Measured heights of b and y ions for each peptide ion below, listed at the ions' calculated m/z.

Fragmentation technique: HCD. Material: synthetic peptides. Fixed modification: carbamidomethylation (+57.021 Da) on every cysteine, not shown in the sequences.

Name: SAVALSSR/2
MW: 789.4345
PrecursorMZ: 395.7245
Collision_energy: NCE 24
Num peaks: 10
159.08 28 b2
175.12 2 y1
258.14 20 b3
316.69 10 y6^2
329.18 7 b4
349.18 21 y3
462.27 48 y4
533.30 100 y5
632.37 49 y6
703.41 1 y7

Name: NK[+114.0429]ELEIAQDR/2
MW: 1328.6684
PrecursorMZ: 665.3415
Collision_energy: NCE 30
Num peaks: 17
175.12 13 y1
290.15 8 y2
357.19 37 b2
418.20 13 y3
486.23 20 b3
489.24 49 y4
599.31 11 b4
602.33 40 y5
608.32 29 y9^2
728.36 6 b5
731.37 55 y6
841.44 6 b6
844.45 70 y7
912.48 2 b7
973.49 100 y8
1155.56 1 b9
1215.63 1 y9

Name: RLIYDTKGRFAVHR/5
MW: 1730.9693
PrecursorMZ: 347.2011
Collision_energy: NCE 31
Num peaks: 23
156.59 3 y2^2
175.12 59 y1
206.13 2 y3^2
270.19 100 b2
281.50 5 y7^3
312.18 18 y2
315.18 2 y5^2
324.19 5 y8^3
357.88 20 y9^3
383.28 59 b3
393.23 4 y6^2
396.22 9 y10^3
411.25 10 y3
421.74 93 y7^2
450.57 4 y11^3
482.28 8 y4
485.79 65 y8^2
536.31 49 y9^2
546.34 4 b4
593.83 44 y10^2
629.35 9 y5
661.37 9 b5
675.36 2 y11^2

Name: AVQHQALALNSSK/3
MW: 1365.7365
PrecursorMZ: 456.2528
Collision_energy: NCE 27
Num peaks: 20
147.11 18 y1
171.11 20 b2
234.14 8 y2
274.66 5 y5^2
282.65 7 b5^2
318.17 8 b6^2
321.18 7 y3
435.22 32 y4
436.23 10 b4
534.79 8 y10^2
548.30 36 y5
564.29 20 b5
598.82 23 y11^2
619.34 100 y6
635.33 54 b6
648.36 18 y12^2
732.43 19 y7
803.46 12 y8
819.45 19 b8
931.52 13 y9

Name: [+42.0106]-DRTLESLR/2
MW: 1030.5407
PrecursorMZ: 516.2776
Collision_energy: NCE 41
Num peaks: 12
175.12 100 y1
288.20 8 y2
314.15 23 b2
375.24 44 y3
415.19 11 b3
437.76 57 y7^2
504.28 46 y4
528.28 21 b4
617.36 44 y5
657.32 46 b5
718.41 52 y6
744.35 40 b6

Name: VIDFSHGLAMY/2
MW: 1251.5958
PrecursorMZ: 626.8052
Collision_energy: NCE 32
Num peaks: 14
182.08 82 y1
213.16 24 b2
313.12 29 y2
328.19 9 b3
691.32 12 y6
699.35 6 b6
756.37 32 b7
778.36 12 y7
869.45 51 b8
925.42 8 y8
940.49 100 b9
1040.45 45 y9
1071.53 13 b10
1153.53 7 y10

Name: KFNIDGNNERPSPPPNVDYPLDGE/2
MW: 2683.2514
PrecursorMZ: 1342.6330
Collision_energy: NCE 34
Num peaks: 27
148.06 2 y1
205.08 3 y2
276.17 4 b2
320.11 5 y3
390.21 8 b3
433.19 5 y4
503.30 8 b4
530.25 100 y5
618.32 31 b5
693.31 32 y6
783.89 3 b14^2
789.39 3 b7
832.41 1 b15^2
889.43 8 b16^2
903.43 2 b8
938.97 6 b17^2
996.48 27 b18^2
1032.47 4 b9
1078.01 14 b19^2
1126.54 3 b20^2
1183.08 4 b21^2
1188.58 8 b10
1215.55 5 y11
1240.60 9 b22^2
1269.11 1 b23^2
1312.61 8 y12
1372.66 5 b12